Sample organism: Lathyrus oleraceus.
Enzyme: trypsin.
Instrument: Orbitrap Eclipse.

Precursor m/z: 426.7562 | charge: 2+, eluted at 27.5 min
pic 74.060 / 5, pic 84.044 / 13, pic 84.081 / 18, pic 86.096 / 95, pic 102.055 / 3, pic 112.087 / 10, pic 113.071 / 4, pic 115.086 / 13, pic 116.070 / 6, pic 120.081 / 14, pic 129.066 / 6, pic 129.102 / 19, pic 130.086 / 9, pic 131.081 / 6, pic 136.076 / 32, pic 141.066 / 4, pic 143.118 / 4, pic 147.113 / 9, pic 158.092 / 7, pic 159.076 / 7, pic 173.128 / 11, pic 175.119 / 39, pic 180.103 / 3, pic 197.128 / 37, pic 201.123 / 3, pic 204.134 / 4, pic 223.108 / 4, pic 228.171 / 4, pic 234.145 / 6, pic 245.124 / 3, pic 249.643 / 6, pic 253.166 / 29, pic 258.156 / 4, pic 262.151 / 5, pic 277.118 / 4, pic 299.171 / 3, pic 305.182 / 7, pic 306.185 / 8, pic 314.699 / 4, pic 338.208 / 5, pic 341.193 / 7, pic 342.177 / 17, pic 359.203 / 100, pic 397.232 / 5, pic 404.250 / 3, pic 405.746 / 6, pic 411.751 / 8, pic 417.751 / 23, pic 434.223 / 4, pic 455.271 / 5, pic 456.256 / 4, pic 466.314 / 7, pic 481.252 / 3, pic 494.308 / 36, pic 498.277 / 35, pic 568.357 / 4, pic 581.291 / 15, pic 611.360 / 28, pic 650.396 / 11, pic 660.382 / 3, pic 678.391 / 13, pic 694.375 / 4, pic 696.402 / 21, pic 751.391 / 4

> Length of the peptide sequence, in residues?
Its length is 7 residues.

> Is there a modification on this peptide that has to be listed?
Yes. To be listed: cyclisation to pyroglutamate on the N-terminus.

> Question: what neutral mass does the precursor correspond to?
The neutral mass is 851.498 Da, from (m/z − 1.00728) × 2.

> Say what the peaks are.
y1 +R (175.119), y2 +S (262.151), y3 +P (359.203), y4^2+ +R (258.156), y5^2+ +L (314.699), b3 +[Gln->pyro-Glu]-QIL (338.208), b4 +R (494.308), b6 +PS (678.391), y1-NH3 (158.092), y2-NH3 (245.124), y3-H2O (341.193), y3-NH3 (342.177), y4-NH3 (498.277), y4-NH3^2+ (249.643), y5-NH3 (611.360), y5-NH3^2+ (306.185), b6-H2O (660.382), a1 (84.044), a2 (197.128), a4 (466.314), a6 (650.396), prec-H2O^2+ (417.751), Imm-L/I (86.096), Imm-R-NH3 (112.087)

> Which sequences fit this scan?
[Gln->pyro-Glu]-QILRPSR
Confidence: 99%